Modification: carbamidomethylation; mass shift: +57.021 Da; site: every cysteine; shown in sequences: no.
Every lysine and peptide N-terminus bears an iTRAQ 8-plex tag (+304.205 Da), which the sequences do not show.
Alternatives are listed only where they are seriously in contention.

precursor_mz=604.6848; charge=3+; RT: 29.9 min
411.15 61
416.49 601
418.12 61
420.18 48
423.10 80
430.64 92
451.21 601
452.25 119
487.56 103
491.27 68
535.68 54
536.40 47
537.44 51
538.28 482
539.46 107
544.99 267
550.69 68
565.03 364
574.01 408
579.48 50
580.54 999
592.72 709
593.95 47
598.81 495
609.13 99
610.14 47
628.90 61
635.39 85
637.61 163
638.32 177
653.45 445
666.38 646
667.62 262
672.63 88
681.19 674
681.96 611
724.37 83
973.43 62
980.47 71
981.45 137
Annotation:
451.21 y1
538.28 y2
653.45 y3
724.37 y4
420.18 y5^2
574.01 y8^2
418.12 b1
666.38 b3
430.64 b5^2
973.43 b6
487.56 b6^2
544.99 b7^2
580.54 b8^2
637.61 b9^2
681.19 b10^2
635.39 y3-H2O
411.15 y5-H2O^2
535.68 b7-H2O^2
628.90 b9-H2O^2
537.44 a2
598.81 prec-H2O^3
452.25 y1 isotope
539.46 y2 isotope
Best candidate: IFTPPLDADSK (prob. 0.99)
Precursor error: +2.0 ppm; Matched intensity: 64%; Cleavages seen: 8 of 10; Organism: Saccharomyces cerevisiae

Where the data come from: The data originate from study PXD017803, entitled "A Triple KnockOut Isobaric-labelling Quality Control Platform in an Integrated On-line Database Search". Sample organism: Saccharomyces cerevisiae. Digestion protease: trypsin. Fragmentation was carried out by CID. Fragment masses are of low resolution, good to about 0.5 m/z.